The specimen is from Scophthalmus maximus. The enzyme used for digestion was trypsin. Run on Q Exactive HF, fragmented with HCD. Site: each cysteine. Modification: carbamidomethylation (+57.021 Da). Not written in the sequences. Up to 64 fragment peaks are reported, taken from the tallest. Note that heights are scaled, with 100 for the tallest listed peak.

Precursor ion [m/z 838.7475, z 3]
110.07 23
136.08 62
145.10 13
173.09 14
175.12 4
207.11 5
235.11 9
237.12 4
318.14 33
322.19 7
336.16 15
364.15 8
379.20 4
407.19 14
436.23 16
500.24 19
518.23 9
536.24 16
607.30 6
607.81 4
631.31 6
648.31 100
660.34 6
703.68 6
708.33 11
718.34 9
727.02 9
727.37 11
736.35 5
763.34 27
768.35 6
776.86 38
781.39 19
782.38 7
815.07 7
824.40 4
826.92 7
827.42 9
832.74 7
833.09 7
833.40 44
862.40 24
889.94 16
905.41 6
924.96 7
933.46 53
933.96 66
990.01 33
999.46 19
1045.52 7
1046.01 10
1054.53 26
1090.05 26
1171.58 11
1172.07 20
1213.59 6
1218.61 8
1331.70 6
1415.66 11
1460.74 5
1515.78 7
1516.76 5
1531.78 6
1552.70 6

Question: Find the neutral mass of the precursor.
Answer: Subtract 1.00728 from the m/z and multiply the result by 3: 2513.221 Da.

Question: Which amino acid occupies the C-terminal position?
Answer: The residue is arginine (R).

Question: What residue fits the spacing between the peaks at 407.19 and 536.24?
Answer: The gap is 129.05, which matches glutamate (E), residue mass 129.04.

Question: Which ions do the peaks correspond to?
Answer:
y5 648.31
b17(2+) 933.96
imm Y 136.08
y16(2+) 933.46
y14(2+) 833.40
y13(2+) 776.86
b3-H2O 318.14
y17(2+) 990.01
y6 763.34
y18(2+) 1054.53
y19(2+) 1090.05
y7 862.40
imm H 110.07
y20(2+)+i 1172.07
y8(2+) 500.24
y20(3+) 781.39
y8 999.46
y15(2+) 889.94
b5 536.24
y3 436.23
b3 336.16
b4 407.19
b2 173.09
a2 145.10
y12(2+) 708.33
y12 1415.66
y20(2+) 1171.58
y18-NH3(2+) 1046.01
b15(2+)+i 827.42
b5-H2O 518.23
b7-H2O 718.34
int. YA 235.11
int. YAE 364.15
p-H2O(3+) 832.74
b14 1515.78
b15(2+) 826.92
y18-H2O(2+) 1045.52
b17-H2O(2+) 924.96
y21(3+) 815.07
y2 322.19
y10 1213.59
y10(2+) 607.30
y13-NH3(2+) 768.35
y13 1552.70
b6-H2O 631.31
int. YA-CO 207.11
b7 736.35
y1 175.12
y14-H2O(2+) 824.40
a4 379.20

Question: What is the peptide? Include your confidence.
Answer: ATYAELSILHSDTLHVDPDNFR
P(correct): 0.99